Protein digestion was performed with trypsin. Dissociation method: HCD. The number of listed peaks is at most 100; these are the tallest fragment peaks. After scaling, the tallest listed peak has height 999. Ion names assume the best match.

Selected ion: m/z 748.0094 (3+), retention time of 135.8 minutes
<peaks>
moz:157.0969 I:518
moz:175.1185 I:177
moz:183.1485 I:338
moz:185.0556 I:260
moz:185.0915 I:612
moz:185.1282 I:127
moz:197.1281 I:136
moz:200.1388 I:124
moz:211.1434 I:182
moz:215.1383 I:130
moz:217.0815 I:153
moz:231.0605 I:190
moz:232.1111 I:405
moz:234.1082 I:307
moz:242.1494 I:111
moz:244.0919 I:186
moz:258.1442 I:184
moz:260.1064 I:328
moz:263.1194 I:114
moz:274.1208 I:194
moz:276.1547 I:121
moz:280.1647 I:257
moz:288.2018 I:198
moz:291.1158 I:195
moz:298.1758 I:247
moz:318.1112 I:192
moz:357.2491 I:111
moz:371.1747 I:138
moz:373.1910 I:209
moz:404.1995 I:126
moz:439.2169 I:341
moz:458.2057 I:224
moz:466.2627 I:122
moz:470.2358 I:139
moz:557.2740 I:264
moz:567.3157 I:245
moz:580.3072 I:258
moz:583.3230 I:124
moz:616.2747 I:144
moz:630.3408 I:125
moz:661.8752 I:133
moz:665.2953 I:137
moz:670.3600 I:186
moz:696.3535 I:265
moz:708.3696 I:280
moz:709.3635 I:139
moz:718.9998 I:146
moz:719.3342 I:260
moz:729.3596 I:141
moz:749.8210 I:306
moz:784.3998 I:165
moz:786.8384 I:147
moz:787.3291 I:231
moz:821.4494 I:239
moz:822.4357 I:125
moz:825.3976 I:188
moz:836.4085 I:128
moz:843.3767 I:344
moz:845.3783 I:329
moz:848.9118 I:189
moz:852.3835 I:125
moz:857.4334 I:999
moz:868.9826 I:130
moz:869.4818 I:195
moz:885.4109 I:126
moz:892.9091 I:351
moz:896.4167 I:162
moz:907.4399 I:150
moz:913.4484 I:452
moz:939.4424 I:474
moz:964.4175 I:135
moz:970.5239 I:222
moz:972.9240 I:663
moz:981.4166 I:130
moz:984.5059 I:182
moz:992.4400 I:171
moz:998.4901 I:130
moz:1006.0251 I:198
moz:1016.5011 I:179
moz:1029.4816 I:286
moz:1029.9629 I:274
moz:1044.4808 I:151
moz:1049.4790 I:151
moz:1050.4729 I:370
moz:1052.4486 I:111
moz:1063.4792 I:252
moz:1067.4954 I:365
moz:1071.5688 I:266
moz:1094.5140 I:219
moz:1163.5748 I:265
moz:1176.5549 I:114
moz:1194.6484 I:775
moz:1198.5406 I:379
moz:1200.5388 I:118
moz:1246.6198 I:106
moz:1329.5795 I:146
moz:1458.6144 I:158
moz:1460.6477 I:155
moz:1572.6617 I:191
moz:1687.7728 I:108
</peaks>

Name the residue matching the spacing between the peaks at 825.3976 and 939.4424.
The spacing of 114.0448 matches asparagine (N), whose residue mass is 114.0429.

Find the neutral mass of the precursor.
2241.006 Da, from (m/z − 1.00728) × 3.

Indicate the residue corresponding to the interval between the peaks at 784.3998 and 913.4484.
Gap of 129.0486 observed, consistent with residue mass 129.0426 for glutamate (E).

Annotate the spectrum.
276.1547 (y2), 439.2169 (y3), 567.3157 (y4), 696.3535 (y5), 825.3976 (y6), 939.4424 (y7), 1067.4954 (y8), 1198.5406 (y9), 1329.5795 (y10), 665.2953 (y10^2), 1458.6144 (y11), 1572.6617 (y12), 786.8384 (y12^2), 843.3767 (y13^2), 892.9091 (y14^2), 972.9240 (y15^2), 718.9998 (y17^3), 185.0915 (b2), 298.1758 (b3), 458.2057 (b4), 557.2740 (b5), 670.3600 (b6), 784.3998 (b7), 913.4484 (b8), 1044.4808 (b9), 258.1442 (y2-18), 404.1995 (y6-18^2), 1049.4790 (y8-18), 1050.4729 (y8-17), 964.4175 (y15-17^2), 280.1647 (b3-18), 896.4167 (b8-17), 157.0969 (a2), 371.1747 (int(PIC[Carbamidomethyl])), 373.1910 (int(IC[Carbamidomethyl]V)), 583.3230 (int(PIC[Carbamidomethyl]VL)), 719.3342 (y17^3 13C)

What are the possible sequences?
{"SPIC[Carbamidomethyl]VLNEMMQNEEKYEK": "99%"}